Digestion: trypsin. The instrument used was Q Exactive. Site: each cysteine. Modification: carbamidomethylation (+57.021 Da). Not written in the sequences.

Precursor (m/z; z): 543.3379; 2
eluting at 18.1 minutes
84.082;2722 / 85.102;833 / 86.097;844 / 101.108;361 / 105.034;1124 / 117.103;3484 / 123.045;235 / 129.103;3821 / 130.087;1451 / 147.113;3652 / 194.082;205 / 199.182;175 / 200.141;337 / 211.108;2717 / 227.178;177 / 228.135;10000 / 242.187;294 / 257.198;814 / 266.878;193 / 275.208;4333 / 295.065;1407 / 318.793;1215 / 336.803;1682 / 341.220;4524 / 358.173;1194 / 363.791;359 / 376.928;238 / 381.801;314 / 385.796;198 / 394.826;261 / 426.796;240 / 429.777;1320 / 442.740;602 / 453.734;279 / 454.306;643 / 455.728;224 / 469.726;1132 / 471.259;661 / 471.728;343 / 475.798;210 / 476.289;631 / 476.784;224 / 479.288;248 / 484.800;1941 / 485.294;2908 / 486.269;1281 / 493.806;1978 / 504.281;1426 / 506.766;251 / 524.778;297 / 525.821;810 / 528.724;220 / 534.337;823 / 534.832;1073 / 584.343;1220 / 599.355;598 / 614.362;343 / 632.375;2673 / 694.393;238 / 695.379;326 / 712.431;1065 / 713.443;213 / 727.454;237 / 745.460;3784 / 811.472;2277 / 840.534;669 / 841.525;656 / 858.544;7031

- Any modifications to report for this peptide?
  No, nothing to report.

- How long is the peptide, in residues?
  Residues: 9.

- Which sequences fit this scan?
  #1 VQLIKNDKK - 0.99

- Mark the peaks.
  {"imm. K-NH3": 84.082, "imm. L/I": 86.097, "imm. K": 101.108, "y1-H2O": 129.103, "y1-NH3": 130.087, "y1": 147.113, "internal-LI-CO": 199.182, "a2": 200.141, "b2-NH3": 211.108, "internal-LI": 227.178, "b2": 228.135, "internal-IK": 242.187, "y2-H2O": 257.198, "y2": 275.208, "b3": 341.220, "internal-KND": 358.173, "y7^2+": 429.777, "b4": 454.306, "internal-IKND": 471.259, "y8-H2O^2+": 484.800, "y8-NH3^2+": 485.294, "y4-H2O": 486.269, "y8^2+": 493.806, "y4": 504.281, "prec-H2O^2+": 534.337, "prec-NH3^2+": 534.832, "y5-H2O": 614.362, "y5": 632.375, "y6-H2O": 727.454, "y6": 745.460, "b7": 811.472, "y7-H2O": 840.534, "y7-NH3": 841.525, "y7": 858.544}

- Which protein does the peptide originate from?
  40S ribosomal protein S23, putative (Tc00.1047053504181.20, Q4DTQ1, Trypanosoma cruzi), residues 72 to 80.

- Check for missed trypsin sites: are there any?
  The missed-cleavage count is 2, with no cut after K5 and K8.

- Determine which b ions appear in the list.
  b2, b3, b4 and b7.

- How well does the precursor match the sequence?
  The calculated m/z equals 543.3375; accordingly, the error equals +0.7 ppm.